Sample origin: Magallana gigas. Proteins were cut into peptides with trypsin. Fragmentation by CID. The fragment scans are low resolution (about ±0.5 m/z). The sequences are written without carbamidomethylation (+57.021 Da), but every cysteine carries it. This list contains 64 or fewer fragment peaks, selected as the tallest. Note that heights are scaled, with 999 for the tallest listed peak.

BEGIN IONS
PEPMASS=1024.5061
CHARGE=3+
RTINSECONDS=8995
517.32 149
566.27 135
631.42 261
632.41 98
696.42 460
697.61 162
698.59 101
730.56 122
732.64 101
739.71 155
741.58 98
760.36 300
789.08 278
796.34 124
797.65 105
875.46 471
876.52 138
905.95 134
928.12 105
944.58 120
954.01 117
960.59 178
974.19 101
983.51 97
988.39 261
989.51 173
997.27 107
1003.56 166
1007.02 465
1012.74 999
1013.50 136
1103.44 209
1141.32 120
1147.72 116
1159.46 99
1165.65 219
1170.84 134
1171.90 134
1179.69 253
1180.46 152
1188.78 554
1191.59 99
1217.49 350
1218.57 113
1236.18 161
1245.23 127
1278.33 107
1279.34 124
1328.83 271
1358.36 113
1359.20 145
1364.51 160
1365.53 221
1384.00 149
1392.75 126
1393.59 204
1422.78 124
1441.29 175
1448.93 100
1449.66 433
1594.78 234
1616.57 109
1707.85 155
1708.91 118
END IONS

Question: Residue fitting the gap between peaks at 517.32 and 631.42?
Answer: The step is 114.10; asparagine (N) has residue mass 114.04 and matches it.

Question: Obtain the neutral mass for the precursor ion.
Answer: The m/z less the proton mass (1.00728), all multiplied by 3, is 3070.496 Da.

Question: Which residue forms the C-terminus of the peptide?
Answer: Residue: arginine (R).

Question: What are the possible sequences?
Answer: QPIPFLPGDSINDSLLM(ox)NDLDENTQLR (99%)

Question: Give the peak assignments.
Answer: {"y4": 517.32, "y5": 631.42, "y6": 760.36, "y7": 875.46, "y8": 988.39, "y9": 1103.44, "y10": 1217.49, "y11": 1364.51, "y13 2+": 796.34, "y16 2+": 954.01, "y21 2+": 1188.78, "y22 2+": 1245.23, "b6": 696.42, "b11": 1165.65, "b14 2+": 741.58, "b15": 1594.78, "b16": 1707.85, "b17 2+": 928.12, "b23 2+": 1278.33, "b24 2+": 1328.83, "b25 2+": 1392.75, "b26 2+": 1449.66, "b5-NH3": 566.27, "b15-H2O 2+": 789.08, "b21-H2O 2+ or b11-H2O": 1147.72, "y5 13C": 632.41, "b6 13C": 697.61, "y7 13C": 876.52, "y8 13C": 989.51, "y10 13C": 1218.57, "b16 13C": 1708.91}

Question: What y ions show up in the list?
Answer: y4, y5, y6, y7, y8, y9, y10, y11, y13, y16, y21 and y22.

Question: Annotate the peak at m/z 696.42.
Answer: That's b6 at m/z 696.42, in other words the first 6 residues (QPIPFL), charge 1+.

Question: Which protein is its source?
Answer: Mitochondrial fission factor-like protein B (CGI_10003608, K1QJ41), residues 543 to 569 (not unique: other genes encoding it, 4).